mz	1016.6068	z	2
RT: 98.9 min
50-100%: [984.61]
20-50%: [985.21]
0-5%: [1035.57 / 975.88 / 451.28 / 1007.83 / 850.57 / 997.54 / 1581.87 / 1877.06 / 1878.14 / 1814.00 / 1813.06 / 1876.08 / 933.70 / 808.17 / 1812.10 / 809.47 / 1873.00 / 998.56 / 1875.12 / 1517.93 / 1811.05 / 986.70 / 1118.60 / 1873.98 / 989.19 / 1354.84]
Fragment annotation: 451.28 y1, 850.57 b2, 997.54 b3, 998.56 b3 isotope, 1007.83 precursor-18^2+, 1035.57 y6, 1354.84 b6, 1581.87 b8
Suggested sequence: (tmtpro)-LK(tmtpro)M(ox)PEMNIK(tmtpro), 90%
Precursor mass error: -2.5 ppm; Share of listed intensity explained: 11%; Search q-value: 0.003; Protein: Neuroblast differentiation-associated protein AHNAK (AHNAK, Q09666); Taxon: Homo sapiens; Neutral mass: 2031.199 Da; Stretches of unproven order: L1-K2, P4-M6, N7-I8

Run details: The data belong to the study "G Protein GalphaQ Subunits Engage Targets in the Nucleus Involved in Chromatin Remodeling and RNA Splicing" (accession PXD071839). Biological source: Homo sapiens. enzyme=trypsin. Instrument = Orbitrap Fusion; fragmentation = CID. Fragment tolerance: 0.5 m/z.